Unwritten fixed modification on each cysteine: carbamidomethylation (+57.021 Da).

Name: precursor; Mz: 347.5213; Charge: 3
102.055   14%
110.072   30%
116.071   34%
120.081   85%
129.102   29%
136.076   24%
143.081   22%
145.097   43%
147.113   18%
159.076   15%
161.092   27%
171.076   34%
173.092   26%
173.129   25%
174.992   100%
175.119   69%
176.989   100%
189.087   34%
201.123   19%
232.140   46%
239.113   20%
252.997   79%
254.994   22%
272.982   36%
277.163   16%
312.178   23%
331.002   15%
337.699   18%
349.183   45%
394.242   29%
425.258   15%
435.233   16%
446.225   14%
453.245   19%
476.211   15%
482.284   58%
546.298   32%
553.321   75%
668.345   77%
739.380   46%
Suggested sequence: LSTADAGLHR (confidence 99%)
Precursor error: +1.0 ppm
Cleavages seen: 8 of 9
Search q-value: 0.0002
Measured neutral mass: 1039.542 Da
Annotation:
102.055   14% unassigned
110.072   30% immonium H
116.071   34% unassigned
120.081   85% unassigned
129.102   29% unassigned
136.076   24% unassigned
143.081   22% unassigned
145.097   43% unassigned
147.113   18% unassigned
159.076   15% unassigned
161.092   27% unassigned
171.076   34% unassigned
173.092   26% unassigned
173.129   25% a2
174.992   100% unassigned
175.119   69% y1
176.989   100% unassigned
189.087   34% unassigned
201.123   19% b2
232.140   46% unassigned
239.113   20% unassigned
252.997   79% unassigned
254.994   22% unassigned
272.982   36% unassigned
277.163   16% y5++
312.178   23% y2
331.002   15% unassigned
337.699   18% unassigned
349.183   45% unassigned
394.242   29% unassigned
425.258   15% y3
435.233   16% unassigned
446.225   14% unassigned
453.245   19% unassigned
476.211   15% unassigned
482.284   58% y4
546.298   32% unassigned
553.321   75% y5
668.345   77% y6
739.380   46% y7

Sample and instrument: The peptides result from digestion with trypsin. Spectra were recorded on Q Exactive HF using HCD fragmentation.